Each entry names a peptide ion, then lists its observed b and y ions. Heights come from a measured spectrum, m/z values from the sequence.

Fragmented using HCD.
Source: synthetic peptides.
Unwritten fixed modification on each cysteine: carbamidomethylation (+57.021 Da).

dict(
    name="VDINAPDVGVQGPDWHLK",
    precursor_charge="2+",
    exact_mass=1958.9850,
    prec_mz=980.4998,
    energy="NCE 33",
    peak_list=[
    (147.1128,0.090,"y1"),
    (215.1026,0.230,"b2"),
    (260.1969,0.100,"y2"),
    (328.1867,0.140,"b3"),
    (397.2558,0.210,"y3"),
    (442.2296,0.220,"b4"),
    (513.2667,0.500,"b5"),
    (583.3351,0.500,"y4"),
    (610.3195,0.030,"b6"),
    (618.3302,0.090,"y11(2+)"),
    (724.3701,0.450,"y13(2+)"),
    (759.8886,0.130,"y14(2+)"),
    (795.4148,0.240,"y6"),
    (824.4149,0.040,"b8"),
    (852.4363,0.680,"y7"),
    (980.5048,0.920,"b10"),
    (1079.5632,0.160,"y9"),
    (1136.5847,0.780,"y10"),
    (1235.6531,0.330,"y11"),
    (1350.6801,0.080,"y12"),
    (1447.7328,1.000,"y13"),
    (1518.7699,0.110,"y14")
]
)

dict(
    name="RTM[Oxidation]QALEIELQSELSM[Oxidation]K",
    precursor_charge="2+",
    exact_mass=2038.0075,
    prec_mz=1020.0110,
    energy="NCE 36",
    peak_list=[
    (147.1128,0.340,"y1"),
    (294.1482,0.600,"y2"),
    (381.1802,0.820,"y3"),
    (480.2526,0.250,"b8(2+)"),
    (494.2643,0.320,"y4"),
    (544.7739,0.340,"b9(2+)"),
    (601.3159,0.190,"b10(2+)"),
    (604.2872,0.090,"b5"),
    (623.3069,0.060,"y5"),
    (710.3389,0.230,"y6"),
    (717.3712,0.230,"b6"),
    (846.4138,0.860,"b7"),
    (951.4816,0.080,"y8"),
    (959.4979,0.450,"b8"),
    (1088.5405,1.000,"b9"),
    (1201.6245,0.500,"b10"),
    (1329.6831,0.220,"b11"),
    (1545.7577,0.230,"b13"),
    (1658.8418,0.100,"b14")
]
)

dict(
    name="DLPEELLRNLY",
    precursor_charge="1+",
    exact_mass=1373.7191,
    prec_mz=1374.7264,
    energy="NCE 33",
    peak_list=[
    (326.1711,0.010,"b3"),
    (455.2137,0.020,"b4"),
    (565.3093,0.060,"y4"),
    (584.2562,0.110,"b5"),
    (678.3933,0.050,"y5"),
    (697.3403,0.140,"b6"),
    (791.4774,0.210,"y6"),
    (810.4244,0.050,"b7"),
    (920.5200,0.240,"y7"),
    (966.5255,0.140,"b8"),
    (1049.5626,0.010,"y8"),
    (1080.5684,0.070,"b9"),
    (1146.6154,0.120,"y9"),
    (1193.6525,0.060,"b10"),
    (1259.6995,1.000,"y10")
]
)

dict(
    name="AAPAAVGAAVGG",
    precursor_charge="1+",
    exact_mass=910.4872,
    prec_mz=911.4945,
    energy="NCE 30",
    peak_list=[
    (232.1292,0.070,"y3"),
    (240.1343,0.530,"b3"),
    (311.1714,0.250,"b4"),
    (382.2085,0.680,"b5"),
    (431.2249,0.060,"y6"),
    (481.2769,0.530,"b6"),
    (530.2933,0.050,"y7"),
    (538.2984,1.000,"b7"),
    (609.3355,0.800,"b8"),
    (680.3726,0.890,"b9"),
    (769.4203,0.180,"y10"),
    (779.4410,0.190,"b10")
]
)

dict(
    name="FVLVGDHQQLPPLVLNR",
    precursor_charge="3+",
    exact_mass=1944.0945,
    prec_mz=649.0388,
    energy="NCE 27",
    peak_list=[
    (175.1190,0.020,"y1"),
    (247.1441,0.500,"b2"),
    (289.1619,0.020,"y2"),
    (356.2292,0.090,"y6(2+)"),
    (360.2282,0.160,"b3"),
    (402.2459,0.060,"y3"),
    (404.7556,1.000,"y7(2+)"),
    (459.2966,0.030,"b4"),
    (501.3144,0.060,"y4"),
    (512.7642,0.130,"b9(2+)"),
    (569.3062,0.030,"b10(2+)"),
    (614.3984,0.040,"y5"),
    (657.8857,0.070,"y11(2+)"),
    (711.4512,0.290,"y6"),
    (715.3992,0.010,"y12(2+)"),
    (743.9099,0.190,"y13(2+)"),
    (793.4441,0.280,"y14(2+)"),
    (808.5040,0.750,"y7"),
    (849.9861,0.840,"y15(2+)"),
    (896.4625,0.020,"b8"),
    (899.5203,0.050,"y16(2+)"),
    (921.5880,0.050,"y8"),
    (1024.5210,0.120,"b9"),
    (1049.6466,0.030,"y9"),
    (1137.6051,0.190,"b10"),
    (1177.7052,0.020,"y10")
]
)